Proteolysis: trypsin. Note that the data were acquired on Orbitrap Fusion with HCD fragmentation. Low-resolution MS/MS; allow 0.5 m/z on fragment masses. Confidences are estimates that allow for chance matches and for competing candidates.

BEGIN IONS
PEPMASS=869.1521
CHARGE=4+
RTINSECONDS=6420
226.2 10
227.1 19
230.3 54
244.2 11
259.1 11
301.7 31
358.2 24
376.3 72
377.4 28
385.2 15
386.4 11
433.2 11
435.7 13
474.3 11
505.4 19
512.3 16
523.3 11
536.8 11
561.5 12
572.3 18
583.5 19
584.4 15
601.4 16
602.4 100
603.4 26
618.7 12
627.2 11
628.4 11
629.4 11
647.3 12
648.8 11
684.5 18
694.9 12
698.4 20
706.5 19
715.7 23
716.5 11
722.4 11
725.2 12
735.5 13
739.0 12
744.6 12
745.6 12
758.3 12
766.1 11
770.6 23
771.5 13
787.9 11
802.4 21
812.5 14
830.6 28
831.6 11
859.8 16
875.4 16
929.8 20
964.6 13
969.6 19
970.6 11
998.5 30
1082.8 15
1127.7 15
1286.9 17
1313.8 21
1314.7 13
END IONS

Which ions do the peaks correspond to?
{"y1 +K(tmt)": 376.3, "y2 +E": 505.4, "y3 +P": 602.4, "y3²⁺": 301.7, "y4 +L": 715.7, "y5 +D": 830.6, "y6 +V": 929.8, "y9 +PEM": 1286.9, "b4": 512.3, "b5 +A": 583.5, "b6 +D": 698.4, "b7 +N": 812.5, "b9 +GE": 998.5, "b10 +E": 1127.7, "b12 or b23-H2O²⁺": 1313.8, "y3 iso1": 603.4, "y4 iso1": 716.5, "y5 iso1": 831.6}

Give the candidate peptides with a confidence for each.
(tmt)-AGPGADNGEEGEIEEEMENPEMVDLPEK(tmt) (0.99)